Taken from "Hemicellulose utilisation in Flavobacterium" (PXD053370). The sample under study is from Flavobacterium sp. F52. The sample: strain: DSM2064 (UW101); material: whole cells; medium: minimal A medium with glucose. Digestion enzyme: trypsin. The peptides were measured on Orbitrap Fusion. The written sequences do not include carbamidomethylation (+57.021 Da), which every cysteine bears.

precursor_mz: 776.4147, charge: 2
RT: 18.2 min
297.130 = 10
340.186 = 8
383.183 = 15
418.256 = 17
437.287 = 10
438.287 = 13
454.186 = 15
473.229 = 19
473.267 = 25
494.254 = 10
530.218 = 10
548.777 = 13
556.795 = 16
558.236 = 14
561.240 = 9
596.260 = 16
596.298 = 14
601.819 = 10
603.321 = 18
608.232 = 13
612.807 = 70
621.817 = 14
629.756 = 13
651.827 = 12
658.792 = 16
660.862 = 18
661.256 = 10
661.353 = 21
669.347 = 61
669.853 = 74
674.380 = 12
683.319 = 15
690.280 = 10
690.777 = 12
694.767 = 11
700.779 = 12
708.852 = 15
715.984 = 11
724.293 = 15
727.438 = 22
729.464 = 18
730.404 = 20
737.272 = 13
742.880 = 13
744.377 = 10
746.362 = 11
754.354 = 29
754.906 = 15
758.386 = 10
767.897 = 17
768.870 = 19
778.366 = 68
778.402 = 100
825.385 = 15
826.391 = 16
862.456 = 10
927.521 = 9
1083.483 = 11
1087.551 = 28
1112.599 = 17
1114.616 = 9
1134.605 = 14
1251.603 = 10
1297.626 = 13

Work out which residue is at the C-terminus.
Arginine, written R.

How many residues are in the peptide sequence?
13 residues.

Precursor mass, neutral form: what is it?
1550.815 Da = 2 × (m/z − 1.00728).

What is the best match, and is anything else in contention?
TIIHCEAPLVDKR
How sure: 0.99
Runners-up: none in contention

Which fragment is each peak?
612.807 is y10++ | 669.347 is y11++ | 669.853 is y11++ M+1 | 727.438 is y6+ | 754.354 is b6+ | 767.897 is precursor-NH3++ | 825.385 is b7+ | 927.521 is y8+ | 1087.551 is y9+ | 1134.605 is b10+

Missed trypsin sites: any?
Cleavage did not occur after K12; the total is 1.

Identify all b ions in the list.
b6, b7 and b10.

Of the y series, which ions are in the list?
y6, y8, y9, y10 and y11.

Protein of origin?
Probable alpha-L-glutamate ligase (rimK, A0A1G5DRW0, Flavobacterium anhuiense), residues 66 to 78.